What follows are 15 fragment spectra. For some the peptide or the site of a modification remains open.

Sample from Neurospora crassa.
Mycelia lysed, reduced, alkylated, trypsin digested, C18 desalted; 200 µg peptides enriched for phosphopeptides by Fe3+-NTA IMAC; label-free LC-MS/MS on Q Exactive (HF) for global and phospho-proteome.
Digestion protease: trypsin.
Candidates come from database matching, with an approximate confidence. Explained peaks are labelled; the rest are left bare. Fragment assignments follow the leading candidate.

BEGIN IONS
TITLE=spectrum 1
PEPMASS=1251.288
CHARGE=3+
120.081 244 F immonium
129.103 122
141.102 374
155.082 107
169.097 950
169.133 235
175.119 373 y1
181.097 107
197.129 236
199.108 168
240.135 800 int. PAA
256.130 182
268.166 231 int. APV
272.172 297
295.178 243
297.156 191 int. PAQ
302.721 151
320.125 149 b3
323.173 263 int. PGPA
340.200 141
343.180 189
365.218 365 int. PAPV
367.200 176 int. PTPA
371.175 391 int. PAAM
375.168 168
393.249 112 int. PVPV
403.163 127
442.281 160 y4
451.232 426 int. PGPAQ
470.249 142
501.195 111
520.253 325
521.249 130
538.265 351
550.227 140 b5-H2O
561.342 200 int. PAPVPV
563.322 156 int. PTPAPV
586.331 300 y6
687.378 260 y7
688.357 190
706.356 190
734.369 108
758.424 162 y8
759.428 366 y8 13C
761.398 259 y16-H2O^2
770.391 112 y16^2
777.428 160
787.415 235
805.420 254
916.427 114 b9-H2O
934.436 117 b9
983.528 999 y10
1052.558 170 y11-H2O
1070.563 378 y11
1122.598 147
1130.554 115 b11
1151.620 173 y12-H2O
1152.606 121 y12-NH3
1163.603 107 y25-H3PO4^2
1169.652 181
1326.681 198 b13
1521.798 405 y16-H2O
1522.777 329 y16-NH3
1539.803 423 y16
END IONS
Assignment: FDGFTPTPAPVPVPGPAQS(+79.97)PAVPAAMVSPQATGSGPIR as its M+2 isotope
How sure: 0.85
Not ruled out: another sequence or form [0.15]
Mods: phosphorylation on S19 | Molecular formula: C166H258N43O52PS | Bond coverage: 12 of 37 | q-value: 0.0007 | Order not fixed by the main ion series: F1-G3, F4-A9, P10-V11, P12-V13, P14-V22, P23-V27, P29-Q30, G33-S34, G35-I37

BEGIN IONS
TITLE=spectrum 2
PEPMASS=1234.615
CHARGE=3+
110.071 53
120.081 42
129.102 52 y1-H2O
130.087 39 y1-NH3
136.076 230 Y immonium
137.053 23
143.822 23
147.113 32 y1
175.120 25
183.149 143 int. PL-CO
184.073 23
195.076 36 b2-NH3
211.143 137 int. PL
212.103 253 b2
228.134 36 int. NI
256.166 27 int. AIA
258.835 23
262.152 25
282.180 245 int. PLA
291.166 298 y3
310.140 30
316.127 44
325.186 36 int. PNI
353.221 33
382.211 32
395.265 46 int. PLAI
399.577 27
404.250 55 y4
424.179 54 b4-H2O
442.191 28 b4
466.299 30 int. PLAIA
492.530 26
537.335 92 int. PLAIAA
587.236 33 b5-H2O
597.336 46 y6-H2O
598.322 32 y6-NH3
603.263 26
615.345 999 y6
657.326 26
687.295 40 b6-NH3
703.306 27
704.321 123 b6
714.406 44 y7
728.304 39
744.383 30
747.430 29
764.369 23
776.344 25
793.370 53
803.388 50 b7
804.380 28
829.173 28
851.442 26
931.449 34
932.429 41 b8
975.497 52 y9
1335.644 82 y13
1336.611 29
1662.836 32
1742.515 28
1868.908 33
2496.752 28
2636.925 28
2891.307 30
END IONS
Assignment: NPETYVVESDASSATYPLAIAAITGTTC(+57.02)TVPNIGSK as its M+3 isotope
How sure: 0.90
Mods: carbamidomethylation on C28 | Molecular formula: C160H256N40O58S | Bond coverage: 12 of 35 | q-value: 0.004 | Order not fixed by the main ion series: N1-P2, E3-T4, Y5-V6, S9-I23, T24-T27, C28-T29, P31-N32, G34-S35

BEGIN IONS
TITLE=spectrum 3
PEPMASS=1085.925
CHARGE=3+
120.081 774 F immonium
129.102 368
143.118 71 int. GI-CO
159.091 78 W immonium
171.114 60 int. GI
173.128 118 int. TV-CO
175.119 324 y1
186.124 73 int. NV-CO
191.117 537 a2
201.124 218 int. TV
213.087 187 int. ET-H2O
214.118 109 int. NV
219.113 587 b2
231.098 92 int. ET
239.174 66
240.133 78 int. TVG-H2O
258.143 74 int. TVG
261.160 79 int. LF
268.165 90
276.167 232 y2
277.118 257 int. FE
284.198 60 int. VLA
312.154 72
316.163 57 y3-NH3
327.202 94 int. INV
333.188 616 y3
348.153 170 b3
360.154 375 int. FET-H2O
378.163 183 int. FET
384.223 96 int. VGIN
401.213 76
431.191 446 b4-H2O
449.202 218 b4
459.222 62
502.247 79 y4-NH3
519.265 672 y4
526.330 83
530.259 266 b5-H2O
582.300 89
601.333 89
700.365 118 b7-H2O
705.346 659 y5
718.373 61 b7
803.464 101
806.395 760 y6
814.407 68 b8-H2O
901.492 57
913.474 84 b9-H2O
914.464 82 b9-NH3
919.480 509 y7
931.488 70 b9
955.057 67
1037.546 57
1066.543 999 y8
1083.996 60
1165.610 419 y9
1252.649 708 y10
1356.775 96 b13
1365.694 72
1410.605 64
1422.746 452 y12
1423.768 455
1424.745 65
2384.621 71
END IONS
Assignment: AFETVGINVLAKLFETVGLSVFLTWWGTR as its M+1 isotope
How sure: 0.99
Mods: none | Molecular formula: C156H236N36O40 | Bond coverage: 17 of 28 | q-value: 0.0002 | Order not fixed by the main ion series: A1-F2, V5-I7, N8-V9, L10-L13, F14-V17, G18-L19

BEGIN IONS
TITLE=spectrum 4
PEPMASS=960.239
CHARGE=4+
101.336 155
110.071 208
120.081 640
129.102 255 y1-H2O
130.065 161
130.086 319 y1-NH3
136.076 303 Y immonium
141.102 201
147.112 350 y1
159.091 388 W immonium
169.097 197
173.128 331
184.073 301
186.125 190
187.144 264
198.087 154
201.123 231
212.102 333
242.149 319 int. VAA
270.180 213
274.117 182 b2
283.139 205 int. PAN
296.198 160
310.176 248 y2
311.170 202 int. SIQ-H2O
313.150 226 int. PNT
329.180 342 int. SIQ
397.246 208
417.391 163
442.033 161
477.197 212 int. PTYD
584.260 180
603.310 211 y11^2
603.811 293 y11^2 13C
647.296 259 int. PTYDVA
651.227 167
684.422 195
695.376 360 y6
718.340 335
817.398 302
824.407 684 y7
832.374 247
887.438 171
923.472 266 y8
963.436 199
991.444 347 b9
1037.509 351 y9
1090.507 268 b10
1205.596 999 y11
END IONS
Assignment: WSPTYDVAAVLTSIQSLLNDPNTGSPANVEASNLYK as its M+2 isotope
How sure: 0.75
Not ruled out: WSPTYDVAAVLTSIQSLLNDPN(+0.98)TGSPANVEASNLYK as its M+1 isotope [0.05]; WSPTYDVAAVLTSIQSLLN(+0.98)DPNTGSPANVEASNLYK as its M+1 isotope [0.05]; another sequence or form [0.15]
The 1 Da shift has two readings: isotope or deamidation.

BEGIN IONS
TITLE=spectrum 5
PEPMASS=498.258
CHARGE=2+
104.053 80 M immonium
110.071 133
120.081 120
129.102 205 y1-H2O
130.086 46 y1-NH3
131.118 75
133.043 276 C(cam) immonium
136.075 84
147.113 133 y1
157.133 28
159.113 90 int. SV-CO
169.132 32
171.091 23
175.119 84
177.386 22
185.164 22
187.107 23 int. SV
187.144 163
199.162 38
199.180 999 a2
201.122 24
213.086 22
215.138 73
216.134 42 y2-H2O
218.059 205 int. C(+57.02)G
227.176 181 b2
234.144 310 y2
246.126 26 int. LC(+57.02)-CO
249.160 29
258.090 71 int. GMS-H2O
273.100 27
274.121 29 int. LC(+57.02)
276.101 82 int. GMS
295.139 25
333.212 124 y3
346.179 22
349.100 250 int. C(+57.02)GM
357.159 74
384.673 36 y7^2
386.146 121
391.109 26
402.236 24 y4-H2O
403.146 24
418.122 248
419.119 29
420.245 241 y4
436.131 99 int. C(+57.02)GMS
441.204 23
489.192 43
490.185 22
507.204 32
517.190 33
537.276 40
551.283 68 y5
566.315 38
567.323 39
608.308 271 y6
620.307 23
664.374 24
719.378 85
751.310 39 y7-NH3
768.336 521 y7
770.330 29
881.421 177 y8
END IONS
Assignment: ILC(+57.02)GMSVSK as its M+1 isotope
How sure: 0.99
Mods: carbamidomethylation on C3 | Molecular formula: C41H75N11O13S2 | Bond coverage: 8 of 8 | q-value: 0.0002 | Order not fixed by the main ion series: none

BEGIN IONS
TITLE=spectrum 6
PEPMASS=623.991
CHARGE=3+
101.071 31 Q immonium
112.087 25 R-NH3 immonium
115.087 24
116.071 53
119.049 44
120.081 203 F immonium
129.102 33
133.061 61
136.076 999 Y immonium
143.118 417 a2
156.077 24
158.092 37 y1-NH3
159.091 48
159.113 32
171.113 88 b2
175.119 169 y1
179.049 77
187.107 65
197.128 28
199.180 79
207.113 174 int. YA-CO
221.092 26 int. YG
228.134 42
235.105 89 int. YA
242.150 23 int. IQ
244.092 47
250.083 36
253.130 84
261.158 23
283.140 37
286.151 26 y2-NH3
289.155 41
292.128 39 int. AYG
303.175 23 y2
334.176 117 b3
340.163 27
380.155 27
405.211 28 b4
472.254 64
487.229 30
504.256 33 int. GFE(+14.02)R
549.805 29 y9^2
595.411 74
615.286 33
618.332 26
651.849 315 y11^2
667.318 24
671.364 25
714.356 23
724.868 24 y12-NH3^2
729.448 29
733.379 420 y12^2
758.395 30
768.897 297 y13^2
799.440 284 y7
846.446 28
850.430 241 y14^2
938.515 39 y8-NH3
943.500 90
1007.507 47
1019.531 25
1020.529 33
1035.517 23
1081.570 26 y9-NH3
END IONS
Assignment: GIYAYGFE(+14.02)RPSAIQQR
How sure: 0.75
Not ruled out: GIYAYGFER(+14.02)PSAIQQR [0.10]
The fragments leave the site open.

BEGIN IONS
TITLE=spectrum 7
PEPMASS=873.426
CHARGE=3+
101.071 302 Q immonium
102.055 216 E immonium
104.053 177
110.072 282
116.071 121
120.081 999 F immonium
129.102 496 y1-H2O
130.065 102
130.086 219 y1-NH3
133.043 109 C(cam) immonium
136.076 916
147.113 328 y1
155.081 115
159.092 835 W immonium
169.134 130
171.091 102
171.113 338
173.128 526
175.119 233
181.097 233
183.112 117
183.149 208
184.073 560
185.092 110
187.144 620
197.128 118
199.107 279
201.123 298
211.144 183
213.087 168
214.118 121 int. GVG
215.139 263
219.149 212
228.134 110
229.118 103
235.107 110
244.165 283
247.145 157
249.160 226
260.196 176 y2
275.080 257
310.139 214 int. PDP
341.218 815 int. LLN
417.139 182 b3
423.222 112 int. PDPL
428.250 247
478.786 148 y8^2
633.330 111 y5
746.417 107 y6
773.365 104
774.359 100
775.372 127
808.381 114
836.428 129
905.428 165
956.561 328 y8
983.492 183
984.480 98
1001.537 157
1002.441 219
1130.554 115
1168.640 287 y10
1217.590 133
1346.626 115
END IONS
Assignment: DDWFSLGVGSQQEPDPLLNC(+57.02)VLK as its M+1 isotope
How sure: 0.85
Not ruled out: another sequence or form [0.15]
Mods: carbamidomethylation on C20 | Molecular formula: C116H177N29O38S | Bond coverage: 7 of 22 | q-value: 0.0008 | Order not fixed by the main ion series: D1-W3, F4-E13, P14-D15, P16-L17, N19-V21

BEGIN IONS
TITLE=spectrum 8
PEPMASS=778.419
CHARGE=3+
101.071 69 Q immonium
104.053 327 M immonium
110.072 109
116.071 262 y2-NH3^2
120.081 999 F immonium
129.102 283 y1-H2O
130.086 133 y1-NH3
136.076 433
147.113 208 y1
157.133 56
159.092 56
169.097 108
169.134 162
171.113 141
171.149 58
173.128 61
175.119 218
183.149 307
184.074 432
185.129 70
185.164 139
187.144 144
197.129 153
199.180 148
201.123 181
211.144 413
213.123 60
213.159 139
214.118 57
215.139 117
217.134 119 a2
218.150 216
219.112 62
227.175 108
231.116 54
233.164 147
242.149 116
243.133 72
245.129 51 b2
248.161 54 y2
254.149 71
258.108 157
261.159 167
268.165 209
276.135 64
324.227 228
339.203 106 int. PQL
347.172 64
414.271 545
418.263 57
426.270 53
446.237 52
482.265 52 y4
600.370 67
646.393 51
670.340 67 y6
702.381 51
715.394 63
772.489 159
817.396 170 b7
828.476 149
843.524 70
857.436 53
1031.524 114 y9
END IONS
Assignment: FPPQLSM(+15.99)LGTLVTIFTSSFTK as its M+2 isotope
How sure: 0.65
Not ruled out: another sequence or form [0.35]

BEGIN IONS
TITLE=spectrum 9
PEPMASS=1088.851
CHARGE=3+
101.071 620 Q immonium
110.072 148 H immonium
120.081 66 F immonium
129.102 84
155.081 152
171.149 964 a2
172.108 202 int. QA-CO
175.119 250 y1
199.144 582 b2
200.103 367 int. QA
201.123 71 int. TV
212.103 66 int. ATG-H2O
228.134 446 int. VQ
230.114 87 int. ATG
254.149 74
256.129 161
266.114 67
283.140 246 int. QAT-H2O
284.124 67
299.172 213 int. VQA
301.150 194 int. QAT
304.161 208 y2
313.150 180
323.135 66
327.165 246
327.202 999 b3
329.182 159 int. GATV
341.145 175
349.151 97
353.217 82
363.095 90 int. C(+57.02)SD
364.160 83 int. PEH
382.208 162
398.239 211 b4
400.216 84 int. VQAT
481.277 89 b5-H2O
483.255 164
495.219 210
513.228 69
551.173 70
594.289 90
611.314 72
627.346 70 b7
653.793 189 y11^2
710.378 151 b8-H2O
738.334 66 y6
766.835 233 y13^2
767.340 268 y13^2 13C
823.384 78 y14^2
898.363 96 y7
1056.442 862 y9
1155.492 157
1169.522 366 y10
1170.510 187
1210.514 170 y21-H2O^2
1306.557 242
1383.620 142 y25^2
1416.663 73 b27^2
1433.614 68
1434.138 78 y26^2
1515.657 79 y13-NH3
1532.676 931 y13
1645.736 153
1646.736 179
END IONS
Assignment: VVQATGATVQ(+0.98)STC(+57.02)SDILPEHLGTC(+57.02)GTFEER
How sure: 0.45
Not ruled out: VVQATGATVQSTC(+57.02)SDILPEHLGTC(+57.02)GTFEER as its M+1 isotope [0.45]
The 1 Da shift has two readings: isotope or deamidation.

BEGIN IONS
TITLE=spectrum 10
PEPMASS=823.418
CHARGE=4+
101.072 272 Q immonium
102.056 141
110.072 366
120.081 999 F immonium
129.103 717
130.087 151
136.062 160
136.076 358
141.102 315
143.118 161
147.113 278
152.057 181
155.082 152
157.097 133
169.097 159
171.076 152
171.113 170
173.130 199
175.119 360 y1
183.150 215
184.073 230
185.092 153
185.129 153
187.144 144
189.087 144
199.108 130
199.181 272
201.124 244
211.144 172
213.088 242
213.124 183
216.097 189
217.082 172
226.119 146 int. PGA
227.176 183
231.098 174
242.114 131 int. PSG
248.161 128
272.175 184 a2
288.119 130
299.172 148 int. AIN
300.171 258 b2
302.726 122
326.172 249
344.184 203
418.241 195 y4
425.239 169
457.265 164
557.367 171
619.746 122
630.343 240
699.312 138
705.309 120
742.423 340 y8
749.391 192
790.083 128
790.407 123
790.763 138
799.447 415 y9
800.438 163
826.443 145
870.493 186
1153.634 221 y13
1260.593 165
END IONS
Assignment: IWMS(+79.97)AINPASFASPTLGLQAPSGIGPGAVGVSR as its M+1 isotope
How sure: 0.30
Not ruled out: IWMSAINPASFAS(+79.97)PTLGLQAPSGIGPGAVGVSR as its M+1 isotope [0.20]; IWMSAINPAS(+79.97)FASPTLGLQAPSGIGPGAVGVSR as its M+1 isotope [0.05]; another sequence or form [0.45]
The fragments leave the site open.

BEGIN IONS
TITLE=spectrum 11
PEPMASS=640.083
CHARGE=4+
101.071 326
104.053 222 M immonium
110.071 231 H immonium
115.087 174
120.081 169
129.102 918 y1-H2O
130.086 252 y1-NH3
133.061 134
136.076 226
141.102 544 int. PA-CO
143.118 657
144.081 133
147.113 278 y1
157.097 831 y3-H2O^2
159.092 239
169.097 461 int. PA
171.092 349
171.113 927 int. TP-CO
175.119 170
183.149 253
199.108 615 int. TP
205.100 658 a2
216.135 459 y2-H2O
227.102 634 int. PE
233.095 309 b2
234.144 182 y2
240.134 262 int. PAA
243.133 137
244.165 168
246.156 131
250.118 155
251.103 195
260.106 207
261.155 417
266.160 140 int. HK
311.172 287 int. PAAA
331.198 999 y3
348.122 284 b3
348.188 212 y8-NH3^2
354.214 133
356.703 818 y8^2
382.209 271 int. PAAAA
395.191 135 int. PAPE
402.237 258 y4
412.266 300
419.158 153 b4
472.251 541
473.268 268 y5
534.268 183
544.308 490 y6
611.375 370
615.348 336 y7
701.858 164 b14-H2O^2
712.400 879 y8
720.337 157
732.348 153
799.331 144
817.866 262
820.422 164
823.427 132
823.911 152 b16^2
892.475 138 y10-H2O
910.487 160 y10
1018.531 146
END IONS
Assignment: TMDALSAHKPVTPAPEPTPAAAAPSK as its M+1 isotope
How sure: 0.90
Mods: none | Molecular formula: C112H182N30O36S | Bond coverage: 12 of 25 | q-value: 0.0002 | Order not fixed by the main ion series: T1-M2, L5-E16, P17-T18

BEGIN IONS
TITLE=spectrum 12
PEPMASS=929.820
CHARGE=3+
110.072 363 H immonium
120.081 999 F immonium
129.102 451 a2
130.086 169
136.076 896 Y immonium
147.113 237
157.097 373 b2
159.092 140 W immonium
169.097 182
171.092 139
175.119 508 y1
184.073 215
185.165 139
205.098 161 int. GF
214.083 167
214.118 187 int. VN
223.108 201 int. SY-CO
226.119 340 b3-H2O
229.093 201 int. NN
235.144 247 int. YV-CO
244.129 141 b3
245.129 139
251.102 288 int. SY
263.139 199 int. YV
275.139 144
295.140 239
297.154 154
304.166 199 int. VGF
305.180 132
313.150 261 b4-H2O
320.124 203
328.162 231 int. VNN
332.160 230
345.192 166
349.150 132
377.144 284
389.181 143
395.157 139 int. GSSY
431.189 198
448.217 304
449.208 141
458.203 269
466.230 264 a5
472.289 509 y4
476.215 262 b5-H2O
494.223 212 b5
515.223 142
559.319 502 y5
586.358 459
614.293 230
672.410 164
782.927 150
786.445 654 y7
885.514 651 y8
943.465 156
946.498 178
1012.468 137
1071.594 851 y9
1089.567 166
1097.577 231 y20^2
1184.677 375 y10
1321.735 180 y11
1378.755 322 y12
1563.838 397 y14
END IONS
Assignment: VGSSYVGFVNNVGQGHLWVNLSPTVR as its M+1 isotope
How sure: 0.95
Mods: none | Molecular formula: C126H192N36O36 | Bond coverage: 14 of 25 | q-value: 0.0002 | Order not fixed by the main ion series: V1-G2, S4-Y5, G7-V12, G13-Q14, N20-L21, P23-V25

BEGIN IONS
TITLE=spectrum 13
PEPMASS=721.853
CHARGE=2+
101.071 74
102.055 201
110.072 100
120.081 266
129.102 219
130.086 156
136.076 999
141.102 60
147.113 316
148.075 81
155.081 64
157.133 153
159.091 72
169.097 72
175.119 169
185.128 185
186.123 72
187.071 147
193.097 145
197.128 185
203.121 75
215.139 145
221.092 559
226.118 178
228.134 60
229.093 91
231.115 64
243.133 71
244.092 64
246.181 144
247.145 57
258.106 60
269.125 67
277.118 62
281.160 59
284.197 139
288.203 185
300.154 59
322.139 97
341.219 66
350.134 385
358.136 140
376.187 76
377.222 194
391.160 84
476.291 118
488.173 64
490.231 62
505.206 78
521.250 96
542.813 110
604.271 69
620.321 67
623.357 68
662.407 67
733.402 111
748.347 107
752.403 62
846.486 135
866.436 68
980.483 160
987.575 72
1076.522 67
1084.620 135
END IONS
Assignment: none found

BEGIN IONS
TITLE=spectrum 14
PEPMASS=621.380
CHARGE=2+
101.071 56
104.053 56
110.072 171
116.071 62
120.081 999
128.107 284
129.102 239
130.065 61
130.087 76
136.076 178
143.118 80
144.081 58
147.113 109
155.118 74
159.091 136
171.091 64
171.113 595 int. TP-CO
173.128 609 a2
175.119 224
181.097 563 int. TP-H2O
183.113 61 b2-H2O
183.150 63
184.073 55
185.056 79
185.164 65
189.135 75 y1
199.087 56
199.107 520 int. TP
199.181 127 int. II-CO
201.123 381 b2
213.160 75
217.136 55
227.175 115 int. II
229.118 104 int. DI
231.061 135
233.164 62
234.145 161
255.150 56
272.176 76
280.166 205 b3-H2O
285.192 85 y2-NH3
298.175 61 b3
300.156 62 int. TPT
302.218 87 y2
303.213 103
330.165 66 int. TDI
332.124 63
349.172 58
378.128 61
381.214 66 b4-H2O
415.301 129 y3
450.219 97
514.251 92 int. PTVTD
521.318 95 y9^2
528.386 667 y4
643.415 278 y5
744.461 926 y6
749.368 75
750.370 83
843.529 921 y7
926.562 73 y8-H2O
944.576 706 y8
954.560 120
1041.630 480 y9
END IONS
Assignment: VTPTVTDIIIR(+14.02)
How sure: 0.80
Not ruled out: another sequence or form [0.20]

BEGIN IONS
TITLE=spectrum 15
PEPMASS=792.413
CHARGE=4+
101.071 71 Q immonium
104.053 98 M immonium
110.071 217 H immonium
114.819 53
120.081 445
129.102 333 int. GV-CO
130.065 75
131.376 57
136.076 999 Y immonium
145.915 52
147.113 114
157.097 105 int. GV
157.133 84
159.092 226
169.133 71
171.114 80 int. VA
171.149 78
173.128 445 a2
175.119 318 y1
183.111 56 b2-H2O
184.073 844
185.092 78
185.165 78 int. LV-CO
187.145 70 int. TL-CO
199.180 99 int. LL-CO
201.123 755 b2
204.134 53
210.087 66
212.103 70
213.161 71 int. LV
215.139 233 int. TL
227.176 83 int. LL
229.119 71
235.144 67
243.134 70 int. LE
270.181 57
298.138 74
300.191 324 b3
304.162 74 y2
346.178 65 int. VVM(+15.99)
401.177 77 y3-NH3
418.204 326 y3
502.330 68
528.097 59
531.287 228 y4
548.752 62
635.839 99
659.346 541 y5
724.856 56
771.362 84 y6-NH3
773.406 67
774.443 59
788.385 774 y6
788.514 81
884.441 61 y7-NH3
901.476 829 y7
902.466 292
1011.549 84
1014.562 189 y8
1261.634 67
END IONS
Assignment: SLVVM(+15.99)GVADAVHIATYYVGSTLLEQLNER as its M+2 isotope
How sure: 0.90
Mods: oxidation on M5 | Molecular formula: C140H226N36O45S | Bond coverage: 10 of 28 | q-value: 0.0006 | Order not fixed by the main ion series: S1-L2, V4-T21